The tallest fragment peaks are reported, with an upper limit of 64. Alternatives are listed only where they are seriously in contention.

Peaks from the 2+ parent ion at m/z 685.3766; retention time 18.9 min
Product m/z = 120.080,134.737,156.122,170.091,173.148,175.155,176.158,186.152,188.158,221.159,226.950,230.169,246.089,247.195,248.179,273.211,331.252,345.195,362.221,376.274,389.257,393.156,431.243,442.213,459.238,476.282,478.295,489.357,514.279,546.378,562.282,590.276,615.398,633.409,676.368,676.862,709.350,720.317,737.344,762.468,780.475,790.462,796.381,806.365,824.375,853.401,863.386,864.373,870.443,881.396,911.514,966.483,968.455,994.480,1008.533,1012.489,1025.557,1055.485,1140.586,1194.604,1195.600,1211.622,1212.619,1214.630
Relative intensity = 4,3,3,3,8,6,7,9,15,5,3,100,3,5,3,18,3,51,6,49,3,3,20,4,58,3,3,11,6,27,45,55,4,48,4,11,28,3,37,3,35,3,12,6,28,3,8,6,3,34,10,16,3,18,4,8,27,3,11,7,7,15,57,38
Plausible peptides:
  (tmt)-DNMFSGLK(tmt), probability 99%
Mods: a TMT 6/10/11-plex tag on the N-terminus and a TMT 6/10/11-plex tag on K8; Chemical formula: C55[13C]8H102N12[15N]2O17S; Backbone bonds with an ion: 7 of 7; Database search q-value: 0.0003; Residues whose order the peaks leave open: none
Ions assigned: y1 (376.274); y2 (489.357); y3 (546.378); y4 (633.409); y5 (780.475); y6 (911.514); y7 (1025.557); b1 (345.195); b2 (459.238); b3 (590.276); b4 (737.344); b5 (824.375); b6 (881.396); b7 (994.480); y4-H2O (615.398); y5-H2O (762.468); y7-NH3 (1008.533); b2-NH3 (442.213); b4-NH3 (720.317); b5-H2O (806.365); b6-H2O (863.386); b6-NH3 (864.373); a2 (431.243); a3 (562.282); a4 (709.350); a5 (796.381); a6 (853.401); a7 (966.483); p-H2O²⁺ (676.368); p-NH3²⁺ (676.862); internal NM (246.089); internal NMF (393.156); immonium F (120.080); cleaved tag (230.169)

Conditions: Cleavage enzyme: trypsin. Note that fragmentation was by HCD.